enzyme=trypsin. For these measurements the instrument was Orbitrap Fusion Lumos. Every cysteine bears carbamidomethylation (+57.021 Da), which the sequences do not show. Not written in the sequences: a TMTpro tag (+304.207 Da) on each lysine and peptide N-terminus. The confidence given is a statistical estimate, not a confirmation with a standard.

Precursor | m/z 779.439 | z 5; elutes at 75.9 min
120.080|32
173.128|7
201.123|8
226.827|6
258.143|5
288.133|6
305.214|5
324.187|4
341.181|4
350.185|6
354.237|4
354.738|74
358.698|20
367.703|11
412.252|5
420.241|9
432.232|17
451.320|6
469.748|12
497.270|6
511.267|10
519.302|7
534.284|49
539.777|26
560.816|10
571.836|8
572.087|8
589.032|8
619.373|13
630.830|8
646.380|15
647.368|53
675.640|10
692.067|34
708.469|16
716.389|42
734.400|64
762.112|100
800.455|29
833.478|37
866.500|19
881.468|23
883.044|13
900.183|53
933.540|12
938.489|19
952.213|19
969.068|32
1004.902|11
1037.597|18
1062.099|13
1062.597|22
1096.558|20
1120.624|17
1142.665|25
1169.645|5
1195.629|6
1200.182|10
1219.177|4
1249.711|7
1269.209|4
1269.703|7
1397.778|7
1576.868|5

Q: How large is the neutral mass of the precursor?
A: 3892.159 Da, the result of (m/z minus 1.00728) times 5.

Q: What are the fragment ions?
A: [(451.320, "y1"), (708.469, "y3"), (354.738, "y3²⁺"), (412.252, "y4²⁺"), (1120.624, "y7"), (560.816, "y7²⁺"), (883.044, "y10²⁺"), (589.032, "y10³⁺"), (969.068, "y12²⁺"), (646.380, "y12³⁺"), (1037.597, "y13²⁺"), (692.067, "y13³⁺"), (1142.665, "y15²⁺"), (762.112, "y15³⁺"), (1200.182, "y16²⁺"), (800.455, "y16³⁺"), (1249.711, "y17²⁺"), (833.478, "y17³⁺"), (866.500, "y18³⁺"), (900.183, "y19³⁺"), (952.213, "y21³⁺"), (1004.902, "y23³⁺"), (420.241, "b1"), (534.284, "b2"), (647.368, "b3"), (734.400, "b4"), (881.468, "b5"), (938.489, "b6"), (1096.558, "b8"), (1195.629, "b9"), (716.389, "b4-H2O"), (619.373, "a3"), (173.128, "internal IS-CO"), (201.123, "internal IS"), (258.143, "internal TGV"), (120.080, "F immonium"), (305.214, "intact tag")]

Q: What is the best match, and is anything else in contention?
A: DNISFGTGVTVVDPLHGDIVKPAEDTRK
Estimated confidence: firm, 99%
Close rivals: none found

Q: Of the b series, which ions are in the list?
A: b1, b2, b3, b4, b5, b6, b8 and b9.

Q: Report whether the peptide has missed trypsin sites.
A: 1, on the C-terminal side of R27.

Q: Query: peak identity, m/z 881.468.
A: mz=881.468; ion=b5; description=the first 5 residues (DNISF), charge 1+

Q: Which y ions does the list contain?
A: y1, y3, y4, y7, y10, y12, y13, y15, y16, y17, y18, y19, y21 and y23.